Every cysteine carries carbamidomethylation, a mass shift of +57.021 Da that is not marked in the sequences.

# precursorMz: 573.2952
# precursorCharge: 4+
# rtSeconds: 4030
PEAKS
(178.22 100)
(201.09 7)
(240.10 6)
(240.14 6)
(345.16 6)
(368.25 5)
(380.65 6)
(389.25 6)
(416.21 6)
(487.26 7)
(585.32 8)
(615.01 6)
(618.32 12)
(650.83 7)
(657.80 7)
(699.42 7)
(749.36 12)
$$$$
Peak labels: {"y5+": 749.36, "y4+": 618.32, "b10++": 585.32, "b11++": 650.83, "y2+": 389.25, "b2-H2O+": 240.14}
Peptide: EKPKPTPDYLMQLMNDK[GG]K (confidence 85%); else another sequence or form (confidence 15%)
Theoretical neutral mass: 2289.1497 Da | Precursor mass error: +0.9 ppm | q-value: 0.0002 | From protein: KH domain-containing RNA-binding protein QKI (QKI, Q96PU8) | Protein positions: 9-26 | Protein's organism: Homo sapiens

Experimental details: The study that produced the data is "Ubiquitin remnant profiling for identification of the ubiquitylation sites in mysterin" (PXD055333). Species of origin: Homo sapiens. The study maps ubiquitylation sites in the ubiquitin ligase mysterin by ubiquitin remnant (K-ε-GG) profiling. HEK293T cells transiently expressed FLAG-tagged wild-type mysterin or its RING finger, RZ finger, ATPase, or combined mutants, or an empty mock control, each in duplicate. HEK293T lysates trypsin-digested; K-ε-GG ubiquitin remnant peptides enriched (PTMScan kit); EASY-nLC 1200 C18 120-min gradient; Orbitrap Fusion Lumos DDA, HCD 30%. The sample: strain: HEK293T; material: cells; extract: K-ε-GG ubiquitin remnant peptide enrichment. Proteins were cut into peptides with trypsin. Mass spectrometer Orbitrap Fusion Lumos, fragmentation HCD.